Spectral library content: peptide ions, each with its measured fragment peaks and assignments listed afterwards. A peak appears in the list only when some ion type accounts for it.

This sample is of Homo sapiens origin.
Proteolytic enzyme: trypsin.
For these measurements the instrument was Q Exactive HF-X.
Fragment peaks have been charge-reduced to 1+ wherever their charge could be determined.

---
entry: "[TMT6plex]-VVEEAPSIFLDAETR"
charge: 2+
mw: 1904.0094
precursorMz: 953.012
moz: [120.081,158.092,167.082,175.119,185.092,201.123,230.170,259.140,276.167,298.176,301.243,329.238,400.313,428.307,476.246,529.356,539.340,557.350,658.398,686.393,729.435,757.430,851.427,923.504,941.514,1036.590,1054.600,1148.595,1201.668,1348.674,1477.717,1576.784]
rel_int: [115,72,57,334,93,51,1000,85,427,43,389,571,48,231,659,46,216,224,83,456,50,345,47,71,90,58,74,304,45,127,143,275]
ann: ["immonium F","y(1)-NH3","internal PS-H2O","y(1)","internal PS","internal SI","intact tag","y(2)-NH3","y(2)","internal PSI","a(1)","b(1)","a(2)","b(2)","y(4)","a(3)","b(3)-H2O","b(3)","a(4)","b(4)","a(5)","b(5)","y(7)","b(7)-H2O","b(7)","b(8)-H2O","b(8)","y(10)","b(9)","y(12)","y(13)","y(14)"]
Match probability: 99%

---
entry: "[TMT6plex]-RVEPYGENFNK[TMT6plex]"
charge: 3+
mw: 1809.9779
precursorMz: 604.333
moz: [102.055,120.081,136.076,193.639,230.170,376.275,437.753,466.264,468.314,473.292,490.319,586.387,597.356,614.382,637.387,694.412,711.435,751.430,914.498,1032.567,1060.563,1146.612,1157.586,1174.606]
rel_int: [150,463,101,89,1000,877,98,115,119,125,804,482,494,742,414,93,290,236,85,656,777,231,113,600]
ann: ["immonium E","immonium F","immonium Y","b(1)^2","intact tag","y(1)","b(5)^2","b(6)^2","b(2)-NH3","y(2)-NH3","y(2)","a(3)","b(3)-NH3","b(3)","y(3)","b(4)-NH3","b(4)","y(4)","b(6)-NH3","a(7)","b(7)","a(8)","b(8)-NH3","b(8)"]
Match probability: 99%